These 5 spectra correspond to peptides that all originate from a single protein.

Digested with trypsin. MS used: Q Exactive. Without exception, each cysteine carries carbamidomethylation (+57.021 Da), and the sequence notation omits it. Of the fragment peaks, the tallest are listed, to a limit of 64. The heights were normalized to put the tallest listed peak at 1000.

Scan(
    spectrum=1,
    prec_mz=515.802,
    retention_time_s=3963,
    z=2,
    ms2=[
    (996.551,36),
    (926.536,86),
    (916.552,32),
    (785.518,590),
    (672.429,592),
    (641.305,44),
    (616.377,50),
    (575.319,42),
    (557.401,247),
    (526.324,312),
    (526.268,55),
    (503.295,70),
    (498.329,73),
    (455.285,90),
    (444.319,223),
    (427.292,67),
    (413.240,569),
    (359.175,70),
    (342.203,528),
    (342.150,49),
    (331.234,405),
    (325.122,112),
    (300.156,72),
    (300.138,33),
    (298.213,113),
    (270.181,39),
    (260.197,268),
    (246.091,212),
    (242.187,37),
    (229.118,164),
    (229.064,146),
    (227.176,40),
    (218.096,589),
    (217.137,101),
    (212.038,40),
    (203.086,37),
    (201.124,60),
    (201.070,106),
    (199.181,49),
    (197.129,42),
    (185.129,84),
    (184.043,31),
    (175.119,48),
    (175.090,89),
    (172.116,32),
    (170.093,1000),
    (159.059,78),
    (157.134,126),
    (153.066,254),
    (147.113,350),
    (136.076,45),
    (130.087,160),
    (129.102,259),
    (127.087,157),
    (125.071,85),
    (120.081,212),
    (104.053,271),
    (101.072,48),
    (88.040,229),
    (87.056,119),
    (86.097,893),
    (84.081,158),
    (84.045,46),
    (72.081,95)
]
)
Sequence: NMLDLIAIK
Posterior probability: 0.99
Runners-up: none found
Fragment matches: 86.097 Imm-L/I, 672.429 y6, 785.518 y7, 218.096 a2, 413.240 int DLIA, 342.203 int LDL, 331.234 y3, 147.113 y1, 104.053 Imm-M, 260.197 y2, 129.102 y1-H2O, 557.401 y5, 88.040 Imm-D, 444.319 y4, 246.091 b2, 229.118 int LD, 130.087 y1-NH3, 84.081 Imm-K-NH3, 229.064 b2-NH3, 157.134 int IA-CO, 87.056 a1, 298.213 int LIA, 455.285 int LDLI, 185.129 int IA, 359.175 b3, 427.292 y4-NH3, 201.124 int LD-CO, 342.150 b3-NH3, 199.181 int LI-CO, 227.176 int LI, 242.187 y2-H2O, 916.552 y8

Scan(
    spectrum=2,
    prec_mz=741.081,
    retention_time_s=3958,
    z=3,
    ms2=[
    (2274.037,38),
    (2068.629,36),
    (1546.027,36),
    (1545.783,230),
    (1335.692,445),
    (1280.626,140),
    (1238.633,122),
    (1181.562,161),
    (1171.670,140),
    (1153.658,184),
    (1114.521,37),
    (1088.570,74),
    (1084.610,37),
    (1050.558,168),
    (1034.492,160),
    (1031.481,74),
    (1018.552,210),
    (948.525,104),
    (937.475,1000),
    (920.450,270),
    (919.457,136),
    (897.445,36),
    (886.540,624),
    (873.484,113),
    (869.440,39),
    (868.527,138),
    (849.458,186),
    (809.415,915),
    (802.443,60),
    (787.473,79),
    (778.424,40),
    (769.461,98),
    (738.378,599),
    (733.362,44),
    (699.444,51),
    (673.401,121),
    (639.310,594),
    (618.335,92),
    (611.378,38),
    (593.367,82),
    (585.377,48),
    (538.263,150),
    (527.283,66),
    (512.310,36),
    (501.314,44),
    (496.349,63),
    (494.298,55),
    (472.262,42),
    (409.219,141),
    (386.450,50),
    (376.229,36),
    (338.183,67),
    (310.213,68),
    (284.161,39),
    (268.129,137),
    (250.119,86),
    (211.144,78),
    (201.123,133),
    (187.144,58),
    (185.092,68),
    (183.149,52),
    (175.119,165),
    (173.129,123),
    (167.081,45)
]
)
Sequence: KFPIVTTVPSTIQAVTEAYR
Posterior probability: 0.99
Runners-up: none found
Fragment matches: 937.475 y8, 809.415 y7, 886.540 b8, 738.378 y6, 639.310 y5, 1335.692 y12, 920.450 y8-NH3, 1153.658 b11-H2O, 1050.558 y9, 175.119 y1, 538.263 y4, 409.219 y3, 1171.670 b11, 868.527 b8-H2O, 919.457 y8-H2O, 201.123 int VT, 173.129 int VT-CO, 1238.633 y11, 769.461 b7-H2O, 787.473 b7, 211.144 int PI, 310.213 int PIV, 185.092 int PS, 338.183 y2, 527.283 int PSTIQ, 183.149 int PI-CO, 585.377 b5, 167.081 int PS-H2O, 284.161 int VPS, 611.378 int PIVTTV, 512.310 int PIVTT
Apparently also in the isolation window: KGISTLVFDGIGSAAETAVINR, charge 3, m/z 740.41; its peaks: 501.314 y4, 673.401 y6, 699.444 b7, 802.443 y7, 873.484 y8, 1018.552 b10, 1088.570 y11

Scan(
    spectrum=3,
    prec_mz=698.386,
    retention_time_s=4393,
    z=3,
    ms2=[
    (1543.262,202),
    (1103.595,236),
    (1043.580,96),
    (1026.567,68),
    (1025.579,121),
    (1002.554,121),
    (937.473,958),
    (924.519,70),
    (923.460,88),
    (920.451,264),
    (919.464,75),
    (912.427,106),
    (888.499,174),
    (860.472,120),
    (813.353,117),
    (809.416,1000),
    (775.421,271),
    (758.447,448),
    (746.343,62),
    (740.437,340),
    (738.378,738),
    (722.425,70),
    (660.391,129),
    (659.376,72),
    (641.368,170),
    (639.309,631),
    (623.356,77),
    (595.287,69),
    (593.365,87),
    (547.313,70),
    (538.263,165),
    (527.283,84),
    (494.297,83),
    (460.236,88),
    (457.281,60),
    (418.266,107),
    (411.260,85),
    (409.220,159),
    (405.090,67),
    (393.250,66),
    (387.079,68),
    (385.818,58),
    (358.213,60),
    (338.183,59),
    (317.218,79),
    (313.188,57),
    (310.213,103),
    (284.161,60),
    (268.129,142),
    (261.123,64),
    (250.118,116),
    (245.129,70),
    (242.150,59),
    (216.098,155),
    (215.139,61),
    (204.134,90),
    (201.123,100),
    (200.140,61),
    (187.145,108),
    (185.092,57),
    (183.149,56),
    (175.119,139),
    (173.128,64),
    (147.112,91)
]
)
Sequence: FPIVTTVPSTIQAVTEAYR
Posterior probability: 0.90
Runners-up: none found
Fragment matches: 809.416 y7, 937.473 y8, 738.378 y6, 639.309 y5, 758.447 b7, 740.437 b7-H2O, 920.451 y8-NH3, 641.368 b6-H2O, 538.263 y4, 409.220 y3, 175.119 y1, 187.145 int TI-CO, 310.213 int PIV, 201.123 int VT, 1043.580 b10, 460.236 y8-H2O(2+), 411.260 int PIVT, 527.283 int PSTIQ, 919.464 y8-H2O, 659.376 b6, 245.129 b2, 924.519 b9-H2O, 173.128 int VT-CO, 261.123 y4-NH3(2+), 215.139 int TI, 457.281 b4, 284.161 int VPS, 358.213 b3, 242.150 int IQ, 338.183 y2, 313.188 int IQA, 185.092 int PS
Apparently also in the isolation window: NTAEYLANITNIDLETLGK, charge 3, m/z 698.36; its peaks: 147.112 y1, 204.134 y2, 216.098 b2, 317.218 y3, 418.266 y4, 547.313 y5, 660.391 y6, 775.421 y7, 888.499 y8, 1002.554 y9, 1103.595 y10

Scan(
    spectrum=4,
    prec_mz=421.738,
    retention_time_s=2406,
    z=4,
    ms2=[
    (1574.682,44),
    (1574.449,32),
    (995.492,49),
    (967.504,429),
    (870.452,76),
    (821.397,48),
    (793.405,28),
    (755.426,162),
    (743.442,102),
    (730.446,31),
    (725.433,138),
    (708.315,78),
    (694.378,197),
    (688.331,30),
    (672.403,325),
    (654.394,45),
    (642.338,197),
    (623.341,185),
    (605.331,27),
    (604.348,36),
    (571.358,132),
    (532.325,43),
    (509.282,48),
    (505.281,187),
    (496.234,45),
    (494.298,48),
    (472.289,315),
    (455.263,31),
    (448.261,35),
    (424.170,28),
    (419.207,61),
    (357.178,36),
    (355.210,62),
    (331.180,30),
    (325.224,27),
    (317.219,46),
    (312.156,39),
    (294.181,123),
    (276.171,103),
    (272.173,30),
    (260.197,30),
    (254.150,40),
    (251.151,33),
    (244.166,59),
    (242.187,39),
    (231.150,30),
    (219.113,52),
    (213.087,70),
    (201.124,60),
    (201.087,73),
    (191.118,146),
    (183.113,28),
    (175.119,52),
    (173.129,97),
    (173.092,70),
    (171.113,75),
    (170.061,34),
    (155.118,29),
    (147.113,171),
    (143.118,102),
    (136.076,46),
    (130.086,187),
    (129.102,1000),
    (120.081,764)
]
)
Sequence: LKAEFKPDLHGMGIK
Posterior probability: 0.99
Runners-up: none found
Fragment matches: 129.102 y1-H2O, 120.081 Imm-F, 967.504 y9, 642.338 y6, 505.281 y5, 130.086 y1-NH3, 147.113 y1, 755.426 y7, 870.452 y8, 317.219 y3, 242.187 b2, 448.261 y4, 260.197 y2

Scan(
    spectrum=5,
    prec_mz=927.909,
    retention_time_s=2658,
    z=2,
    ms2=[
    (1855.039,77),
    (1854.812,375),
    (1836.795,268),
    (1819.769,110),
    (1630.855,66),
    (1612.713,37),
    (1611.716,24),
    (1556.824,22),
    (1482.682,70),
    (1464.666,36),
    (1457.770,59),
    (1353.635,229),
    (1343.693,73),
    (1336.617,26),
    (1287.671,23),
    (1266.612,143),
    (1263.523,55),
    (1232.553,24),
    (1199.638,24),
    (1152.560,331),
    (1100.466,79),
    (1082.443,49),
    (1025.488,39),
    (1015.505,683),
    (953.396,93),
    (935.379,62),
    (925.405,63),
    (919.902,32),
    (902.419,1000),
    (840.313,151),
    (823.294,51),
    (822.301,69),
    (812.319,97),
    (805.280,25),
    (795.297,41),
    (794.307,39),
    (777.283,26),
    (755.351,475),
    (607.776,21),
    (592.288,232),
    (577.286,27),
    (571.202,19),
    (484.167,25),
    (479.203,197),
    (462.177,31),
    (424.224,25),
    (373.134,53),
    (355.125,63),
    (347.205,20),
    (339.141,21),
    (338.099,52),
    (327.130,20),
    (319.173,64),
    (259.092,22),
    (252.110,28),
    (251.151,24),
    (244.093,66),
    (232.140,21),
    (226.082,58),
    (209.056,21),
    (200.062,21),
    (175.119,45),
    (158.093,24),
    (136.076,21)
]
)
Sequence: ENEESNHLFYICSGR
Posterior probability: 0.99
Runners-up: none found
Fragment matches: 902.419 y7, 1015.505 y8, 755.351 y6, 1854.812 parent, 1152.560 y9, 592.288 y5, 1353.635 y11, 479.203 y4, 840.313 b7, 1266.612 y10, 812.319 a7, 953.396 b8, 1100.466 b9, 1482.682 y12, 822.301 b7-H2O, 244.093 b2, 319.173 y3, 355.125 b3-H2O, 925.405 a8, 935.379 b8-H2O, 226.082 b2-H2O, 1263.523 b10, 373.134 b3, 823.294 b7-NH3, 175.119 y1, 1612.713 y13 M+1, 1464.666 y12-H2O, 462.177 y4-NH3, 252.110 int NH, 1336.617 y11-NH3, 484.167 b4-H2O, 424.224 int LFY, 1611.716 y13, 158.093 y1-NH3, 251.151 int HL, 259.092 int EE, 136.076 Imm-Y, 232.140 y2, 339.141 int SNH, 571.202 b5-H2O

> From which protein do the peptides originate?
Cyclic nucleotide-binding domain protein (FUT82_04460, A0A0B7GSZ0, Treponema phagedenis).

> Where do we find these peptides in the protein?
KFPIVTTVPSTIQAVTEAYR (3-22), FPIVTTVPSTIQAVTEAYR (4-22), NMLDLIAIK (212-220), LKAEFKPDLHGMGIK (259-273), ENEESNHLFYICSGR (326-340).

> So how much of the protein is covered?
covered=59; length=438 residues; coverage=13%